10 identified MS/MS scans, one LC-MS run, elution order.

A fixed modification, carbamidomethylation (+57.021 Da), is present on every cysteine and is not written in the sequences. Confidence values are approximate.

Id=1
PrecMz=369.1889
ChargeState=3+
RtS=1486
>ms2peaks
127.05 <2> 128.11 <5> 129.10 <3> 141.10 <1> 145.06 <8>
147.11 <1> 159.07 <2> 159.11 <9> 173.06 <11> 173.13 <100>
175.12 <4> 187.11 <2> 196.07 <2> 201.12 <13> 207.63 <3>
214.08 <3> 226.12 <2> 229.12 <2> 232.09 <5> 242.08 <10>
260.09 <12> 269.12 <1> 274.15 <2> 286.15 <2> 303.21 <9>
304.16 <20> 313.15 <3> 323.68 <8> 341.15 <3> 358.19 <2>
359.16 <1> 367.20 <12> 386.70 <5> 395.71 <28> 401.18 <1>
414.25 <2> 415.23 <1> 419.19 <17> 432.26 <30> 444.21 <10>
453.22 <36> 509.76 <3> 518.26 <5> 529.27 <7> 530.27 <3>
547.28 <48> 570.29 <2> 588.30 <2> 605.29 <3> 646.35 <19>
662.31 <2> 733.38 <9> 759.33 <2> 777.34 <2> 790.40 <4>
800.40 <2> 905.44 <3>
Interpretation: SLDGSVDERK (0.99)
Error: +3.4 ppm; Bond coverage: 9 of 9
Matched peaks: 173.13 is a(2) | 547.28 is y(4) | 453.22 is y(8) 2+ | 432.26 is y(3) | 395.71 is y(7) 2+ | 646.35 is y(5) | 201.12 is b(2) | 260.09 is int. DGS | 367.20 is y(6) 2+ | 173.06 is int. DG | 444.21 is y(8)-H2O 2+ | 242.08 is int. DGS-H2O | 303.21 is y(2) | 733.38 is y(6) | 159.11 is int. SV-CO | 323.68 is y(5) 2+ | 145.06 is int. GS | 529.27 is y(4)-H2O | 386.70 is y(7)-H2O 2+ | 790.40 is y(7) | 129.10 is y(1)-H2O | 509.76 is y(9) 2+ | 905.44 is y(8) | 207.63 is y(3)-H2O 2+ | 187.11 is int. SV | 414.25 is y(3)-H2O | 358.19 is y(6)-H2O 2+ | 127.05 is int. GS-H2O | 229.12 is int. LD | 286.15 is int. ER | 274.15 is y(4) 2+ | 415.23 is y(3)-NH3 | 147.11 is y(1) | 359.16 is int. DGSV | 401.18 is int. DER

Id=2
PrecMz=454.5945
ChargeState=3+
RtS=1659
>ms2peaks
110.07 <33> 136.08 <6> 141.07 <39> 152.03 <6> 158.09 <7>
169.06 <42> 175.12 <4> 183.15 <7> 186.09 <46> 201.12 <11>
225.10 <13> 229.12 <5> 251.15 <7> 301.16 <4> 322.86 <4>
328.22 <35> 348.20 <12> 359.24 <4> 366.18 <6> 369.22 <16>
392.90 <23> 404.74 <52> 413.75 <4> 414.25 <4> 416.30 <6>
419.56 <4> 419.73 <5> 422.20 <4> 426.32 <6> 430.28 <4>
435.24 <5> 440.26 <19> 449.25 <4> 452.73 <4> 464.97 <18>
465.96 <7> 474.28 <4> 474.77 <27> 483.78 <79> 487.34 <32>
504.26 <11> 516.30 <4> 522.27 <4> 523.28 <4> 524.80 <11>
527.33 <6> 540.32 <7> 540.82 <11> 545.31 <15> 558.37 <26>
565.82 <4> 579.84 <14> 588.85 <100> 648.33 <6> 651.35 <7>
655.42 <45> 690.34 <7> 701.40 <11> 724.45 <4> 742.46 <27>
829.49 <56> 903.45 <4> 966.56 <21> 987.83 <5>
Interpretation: ANPLHSSPAALRK (0.99)
Error: +3.0 ppm; Bond coverage: 9 of 12
Matched peaks: 588.85 is y(11) 2+ | 483.78 is y(9) 2+ | 829.49 is y(8) | 186.09 is b(2) | 655.42 is y(6) | 169.06 is b(2)-NH3 | 328.22 is y(6) 2+ | 110.07 is imm. H | 487.34 is y(4) | 474.77 is y(9)-H2O 2+ | 742.46 is y(7) | 558.37 is y(5) | 392.90 is y(11) 3+ | 966.56 is y(9) | 579.84 is y(11)-H2O 2+ | 225.10 is int. HS | 348.20 is int. PLH | 251.15 is int. LH | 158.09 is a(2) | 540.32 is y(10) 2+ | 416.30 is y(3) | 522.27 is int. PLHSS | 724.45 is y(7)-H2O

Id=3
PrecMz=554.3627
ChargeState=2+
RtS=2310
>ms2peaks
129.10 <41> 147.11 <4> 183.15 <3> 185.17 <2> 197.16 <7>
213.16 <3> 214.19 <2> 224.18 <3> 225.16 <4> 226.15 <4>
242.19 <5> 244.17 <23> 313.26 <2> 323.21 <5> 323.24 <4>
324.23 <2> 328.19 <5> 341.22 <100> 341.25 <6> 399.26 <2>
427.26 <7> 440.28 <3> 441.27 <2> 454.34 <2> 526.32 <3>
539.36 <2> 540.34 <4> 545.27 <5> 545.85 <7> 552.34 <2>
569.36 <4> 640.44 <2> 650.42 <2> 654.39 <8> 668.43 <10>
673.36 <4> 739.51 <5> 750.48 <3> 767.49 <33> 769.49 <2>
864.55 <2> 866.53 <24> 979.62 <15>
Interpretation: KLVIDVVPPK (0.99)
Error: +4.1 ppm; Bond coverage: 9 of 9
Matched peaks: 341.22 is y(3) | 129.10 is y(1)-H2O | 866.53 is y(8) | 244.17 is y(2) | 979.62 is y(9) | 668.43 is b(6) | 654.39 is y(6) | 427.26 is int. VIDV | 545.85 is precursor-NH3 2+ | 341.25 is b(3) | 323.21 is y(3)-H2O | 242.19 is b(2) | 328.19 is int. VID | 323.24 is b(3)-H2O | 569.36 is b(5) | 226.15 is y(2)-H2O | 147.11 is y(1) | 225.16 is b(2)-NH3 | 224.18 is b(2)-H2O | 213.16 is int. LV | 750.48 is b(7)-NH3 | 324.23 is b(3)-NH3 | 454.34 is b(4) | 539.36 is y(5) | 185.17 is int. LV-CO | 441.27 is int. LVID | 650.42 is b(6)-H2O | 214.19 is a(2) | 640.44 is a(6) | 313.26 is a(3) | 864.55 is b(8) | 552.34 is b(5)-NH3

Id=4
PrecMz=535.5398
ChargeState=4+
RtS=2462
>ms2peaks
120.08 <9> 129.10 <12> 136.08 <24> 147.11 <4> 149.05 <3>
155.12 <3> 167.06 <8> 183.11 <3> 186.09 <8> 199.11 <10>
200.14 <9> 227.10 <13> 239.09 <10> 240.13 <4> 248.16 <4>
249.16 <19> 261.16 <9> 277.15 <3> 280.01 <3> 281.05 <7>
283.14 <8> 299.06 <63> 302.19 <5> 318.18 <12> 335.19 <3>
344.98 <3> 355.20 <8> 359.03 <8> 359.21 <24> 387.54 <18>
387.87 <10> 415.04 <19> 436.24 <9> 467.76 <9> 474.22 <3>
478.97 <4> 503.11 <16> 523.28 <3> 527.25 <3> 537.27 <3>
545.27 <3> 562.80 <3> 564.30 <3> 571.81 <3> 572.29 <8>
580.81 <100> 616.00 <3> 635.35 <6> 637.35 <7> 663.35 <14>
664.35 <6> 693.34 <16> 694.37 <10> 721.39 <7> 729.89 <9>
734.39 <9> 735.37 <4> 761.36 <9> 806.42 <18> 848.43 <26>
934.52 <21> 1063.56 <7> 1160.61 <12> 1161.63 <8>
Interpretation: LYGFTVANIPEKIEQTSTK (0.99)
Error: +1.9 ppm; Bond coverage: 14 of 18
Matched peaks: 580.81 is y(10) 2+ | 848.43 is b(8)-H2O | 136.08 is imm. Y | 934.52 is y(8) | 249.16 is a(2) | 806.42 is y(7) | 387.54 is y(10) 3+ | 693.34 is y(6) | 663.35 is b(6)-H2O | 227.10 is int. PE | 1160.61 is y(10) | 129.10 is y(1)-H2O | 694.37 is y(12) 2+ | 199.11 is int. PE-CO | 467.76 is y(8) 2+ | 120.08 is imm. F | 734.39 is b(7)-H2O | 729.89 is y(13) 2+ | 436.24 is y(4) | 186.09 is int. AN | 355.20 is y(9) 3+ | 572.29 is y(10)-NH3 2+ | 721.39 is y(13)-NH3 2+ | 637.35 is y(11) 2+ | 1063.56 is y(9) | 248.16 is y(2) | 147.11 is y(1) | 277.15 is b(2) | 335.19 is y(3) | 523.28 is y(9)-H2O 2+ | 571.81 is y(10)-H2O 2+ | 564.30 is y(5)

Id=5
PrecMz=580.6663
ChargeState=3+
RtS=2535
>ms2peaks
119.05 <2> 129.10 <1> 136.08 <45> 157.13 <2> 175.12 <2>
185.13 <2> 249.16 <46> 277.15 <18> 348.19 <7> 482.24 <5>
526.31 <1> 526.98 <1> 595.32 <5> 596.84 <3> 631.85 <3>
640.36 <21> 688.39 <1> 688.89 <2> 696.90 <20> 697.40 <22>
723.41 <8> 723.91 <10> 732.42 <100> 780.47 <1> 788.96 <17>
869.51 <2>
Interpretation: YLALSARLEKLGYSR (0.99)
Error: +2.3 ppm; Bond coverage: 9 of 14
Matched peaks: 732.42 is y(13) 2+ | 249.16 is a(2) | 136.08 is imm. Y | 697.40 is y(12) 2+ 13C | 640.36 is y(11) 2+ | 696.90 is y(12) 2+ | 277.15 is b(2) | 788.96 is y(14) 2+ | 723.91 is y(13)-NH3 2+ | 723.41 is y(6) | 348.19 is b(3) | 482.24 is y(4) | 595.32 is y(5) | 596.84 is y(10) 2+ | 175.12 is y(1) | 157.13 is int. LA-CO | 185.13 is int. LA | 526.31 is y(14) 3+ | 688.39 is y(12)-NH3 2+

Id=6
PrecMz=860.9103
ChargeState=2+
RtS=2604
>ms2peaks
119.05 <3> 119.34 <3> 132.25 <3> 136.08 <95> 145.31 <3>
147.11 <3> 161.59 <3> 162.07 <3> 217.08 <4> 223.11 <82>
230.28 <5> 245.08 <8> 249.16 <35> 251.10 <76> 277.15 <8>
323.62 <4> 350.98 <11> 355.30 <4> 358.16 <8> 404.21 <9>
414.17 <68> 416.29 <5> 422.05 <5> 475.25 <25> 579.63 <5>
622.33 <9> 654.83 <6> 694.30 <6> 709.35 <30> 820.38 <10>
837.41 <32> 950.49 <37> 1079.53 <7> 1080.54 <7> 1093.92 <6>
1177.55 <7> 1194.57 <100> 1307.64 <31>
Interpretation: SYYLN[+0.9840]EIQSFAGAEK (0.99)
Error: +4.0 ppm; Bond coverage: 11 of 14
Matched peaks: 1194.57 is y(11) | 136.08 is imm. Y | 223.11 is a(2) | 251.10 is b(2) | 414.17 is b(3) | 950.49 is y(9) | 249.16 is int. YL-CO | 837.41 is y(8) | 1307.64 is y(12) | 709.35 is y(7) | 475.25 is y(5) | 820.38 is y(8)-NH3 | 404.21 is y(4) | 622.33 is y(6) | 358.16 is int. LN[+0.9840]E | 277.15 is int. YL | 245.08 is int. N[+0.9840]E | 1080.54 is y(10) 13C | 1079.53 is y(10) | 217.08 is int. N[+0.9840]E-CO | 147.11 is y(1)

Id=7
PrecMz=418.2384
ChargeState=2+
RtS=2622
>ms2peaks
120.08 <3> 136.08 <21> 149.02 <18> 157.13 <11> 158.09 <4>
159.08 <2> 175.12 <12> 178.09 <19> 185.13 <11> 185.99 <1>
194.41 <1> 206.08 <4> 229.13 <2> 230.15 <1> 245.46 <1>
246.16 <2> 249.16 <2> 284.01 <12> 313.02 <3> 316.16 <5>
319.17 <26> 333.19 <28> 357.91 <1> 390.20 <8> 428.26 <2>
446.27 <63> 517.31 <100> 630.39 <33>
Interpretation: [+42.0106]-YLALSAR (0.99)
Error: +2.7 ppm; Bond coverage: 6 of 6
Matched peaks: 517.31 is y(5) | 446.27 is y(4) | 630.39 is y(6) | 333.19 is y(3) | 319.17 is b(2) | 136.08 is imm. Y | 178.09 is a(1) | 175.12 is y(1) | 185.13 is int. LA | 157.13 is int. LA-CO | 390.20 is b(3) | 316.16 is y(3)-NH3 | 158.09 is y(1)-NH3 | 206.08 is b(1) | 229.13 is y(2)-NH3 | 428.26 is y(4)-H2O | 159.08 is int. SA | 246.16 is y(2)

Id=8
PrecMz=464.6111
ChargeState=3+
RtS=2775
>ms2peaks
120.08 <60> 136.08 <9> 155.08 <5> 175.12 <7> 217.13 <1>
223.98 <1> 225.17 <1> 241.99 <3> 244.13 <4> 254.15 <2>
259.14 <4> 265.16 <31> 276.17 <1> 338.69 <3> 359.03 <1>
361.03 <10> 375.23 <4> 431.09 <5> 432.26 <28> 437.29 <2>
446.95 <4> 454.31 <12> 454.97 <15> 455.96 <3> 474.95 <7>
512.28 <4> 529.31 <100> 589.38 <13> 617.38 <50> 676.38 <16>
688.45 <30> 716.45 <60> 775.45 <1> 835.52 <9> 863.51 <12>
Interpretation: RILAYVFPGVTR (0.99)
Error: +2.1 ppm; Bond coverage: 8 of 11
Matched peaks: 529.31 is y(5) | 120.08 is imm. F | 716.45 is b(6) | 617.38 is b(5) | 265.16 is y(5) 2+ | 688.45 is a(6) | 432.26 is y(4) | 676.38 is y(6) | 589.38 is a(5) | 454.31 is b(4) | 863.51 is b(7) | 835.52 is a(7) | 136.08 is imm. Y | 175.12 is y(1) | 155.08 is int. PG | 512.28 is y(5)-NH3 | 375.23 is y(3) | 259.14 is y(2)-NH3 | 338.69 is y(6) 2+ | 254.15 is int. PGV | 437.29 is b(4)-NH3 | 276.17 is y(2) | 775.45 is y(7)

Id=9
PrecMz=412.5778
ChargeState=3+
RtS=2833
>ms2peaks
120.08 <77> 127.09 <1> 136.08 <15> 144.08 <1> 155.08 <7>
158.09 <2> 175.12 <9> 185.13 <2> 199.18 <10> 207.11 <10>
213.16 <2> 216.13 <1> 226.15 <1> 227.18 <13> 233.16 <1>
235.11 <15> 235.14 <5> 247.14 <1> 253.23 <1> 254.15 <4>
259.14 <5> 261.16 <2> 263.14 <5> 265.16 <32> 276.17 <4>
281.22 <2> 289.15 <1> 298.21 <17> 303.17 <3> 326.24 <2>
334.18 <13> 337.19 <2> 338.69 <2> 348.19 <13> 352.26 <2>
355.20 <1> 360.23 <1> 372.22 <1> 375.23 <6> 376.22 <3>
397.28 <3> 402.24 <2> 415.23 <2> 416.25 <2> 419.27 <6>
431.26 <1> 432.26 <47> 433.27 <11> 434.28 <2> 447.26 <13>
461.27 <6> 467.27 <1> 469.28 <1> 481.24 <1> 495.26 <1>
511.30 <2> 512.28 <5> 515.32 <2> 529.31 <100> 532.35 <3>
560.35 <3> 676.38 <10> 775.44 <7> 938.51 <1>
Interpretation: ILAYVFPGVTR (0.99)
Error: +3.4 ppm; Bond coverage: 9 of 10
Matched peaks: 529.31 is y(5) | 120.08 is imm. F | 432.26 is y(4) | 265.16 is y(5) 2+ | 298.21 is b(3) | 136.08 is imm. Y | 235.11 is int. AY | 227.18 is b(2) | 348.19 is int. LAY | 447.26 is int. LAYV | 334.18 is int. AYV | 199.18 is a(2) | 676.38 is y(6) | 207.11 is int. AY-CO | 175.12 is y(1) | 775.44 is y(7) | 155.08 is int. PG | 375.23 is y(3) | 461.27 is b(4) | 512.28 is y(5)-NH3 | 235.14 is int. YV-CO | 259.14 is y(2)-NH3 | 263.14 is int. YV | 254.15 is int. PGV | 276.17 is y(2) | 560.35 is b(5) | 532.35 is a(5) | 158.09 is y(1)-NH3 | 338.69 is y(6) 2+ | 415.23 is y(4)-NH3 | 511.30 is y(5)-H2O | 337.19 is y(9) 3+ | 185.13 is int. LA | 127.09 is int. PG-CO | 247.14 is int. VF | 938.51 is y(8) | 481.24 is int. AYVF | 355.20 is int. PGVT

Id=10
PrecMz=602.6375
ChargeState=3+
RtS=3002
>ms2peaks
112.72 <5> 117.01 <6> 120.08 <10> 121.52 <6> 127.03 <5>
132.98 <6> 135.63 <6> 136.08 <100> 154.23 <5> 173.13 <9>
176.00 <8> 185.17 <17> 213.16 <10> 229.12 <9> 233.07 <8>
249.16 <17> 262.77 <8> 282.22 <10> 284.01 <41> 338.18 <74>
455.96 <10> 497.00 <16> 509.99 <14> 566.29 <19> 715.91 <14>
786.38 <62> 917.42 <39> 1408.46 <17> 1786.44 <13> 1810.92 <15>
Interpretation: LVGLQNTYMGYLDYR (0.90)
Error: +4.9 ppm; Bond coverage: 5 of 14
Matched peaks: 136.08 is imm. Y | 338.18 is y(2) | 786.38 is y(6) | 917.42 is y(7) | 566.29 is y(4) | 185.17 is a(2) | 213.16 is b(2) | 229.12 is int. LD

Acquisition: Species of origin: Homo sapiens. Proteolysis was carried out with trypsin. The peptide ions were fragmented by HCD.